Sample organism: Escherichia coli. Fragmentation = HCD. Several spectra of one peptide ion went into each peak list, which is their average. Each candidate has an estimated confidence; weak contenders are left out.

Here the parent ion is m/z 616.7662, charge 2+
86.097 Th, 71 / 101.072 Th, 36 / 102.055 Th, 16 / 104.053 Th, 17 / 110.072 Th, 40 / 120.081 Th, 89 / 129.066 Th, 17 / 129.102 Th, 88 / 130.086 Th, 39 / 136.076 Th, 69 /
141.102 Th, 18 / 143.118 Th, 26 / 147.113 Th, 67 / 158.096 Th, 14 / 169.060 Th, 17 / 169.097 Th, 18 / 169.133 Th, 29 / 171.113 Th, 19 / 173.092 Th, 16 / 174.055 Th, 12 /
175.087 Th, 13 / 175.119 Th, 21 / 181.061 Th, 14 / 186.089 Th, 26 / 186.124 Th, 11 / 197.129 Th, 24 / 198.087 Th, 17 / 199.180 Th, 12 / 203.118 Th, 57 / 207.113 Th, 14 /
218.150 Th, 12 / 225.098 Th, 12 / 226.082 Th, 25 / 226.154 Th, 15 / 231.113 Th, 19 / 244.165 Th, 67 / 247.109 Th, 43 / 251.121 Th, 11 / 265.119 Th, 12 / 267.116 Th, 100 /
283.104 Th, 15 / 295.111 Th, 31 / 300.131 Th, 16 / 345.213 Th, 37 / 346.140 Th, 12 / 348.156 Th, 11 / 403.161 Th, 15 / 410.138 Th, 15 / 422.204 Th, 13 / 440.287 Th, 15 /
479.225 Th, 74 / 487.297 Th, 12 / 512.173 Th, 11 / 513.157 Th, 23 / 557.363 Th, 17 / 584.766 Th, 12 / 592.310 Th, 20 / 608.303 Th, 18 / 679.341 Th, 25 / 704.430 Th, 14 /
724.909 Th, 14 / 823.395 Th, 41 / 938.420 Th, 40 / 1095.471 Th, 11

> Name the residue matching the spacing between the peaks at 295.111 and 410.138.
The distance between the peaks is 115.027, which fits the residue mass of aspartate (D), 115.027.

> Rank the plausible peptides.
M(+15.99)FDGSSIGGW(+31.99)K, firm, 99%

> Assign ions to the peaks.
imm. L/I: 86.097
imm. M: 104.053
imm. F: 120.081
y1-H2O: 129.102
y1-NH3: 130.086
y1: 147.113
b2-CH4SO: 231.113
a2: 267.116
b2: 295.111
b3-CH4SO: 346.140
y2-NH3: 348.156
b4-CH4SO: 403.161
b3: 410.138
y3: 422.204
y4: 479.225
p-CH4SO(2+): 584.766
y5: 592.310
y6: 679.341
y8: 823.395
y9: 938.420

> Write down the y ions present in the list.
y1, y3, y4, y5, y6, y8 and y9.

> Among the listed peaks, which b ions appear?
b2 and b3.

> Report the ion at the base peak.
Assignment for m/z 267.116: a2, i.e. the first 2 residues (MF), charge 1+, minus CO.

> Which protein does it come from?
Glutamine synthetase (glnA, P0A9C5), residues 49 to 59.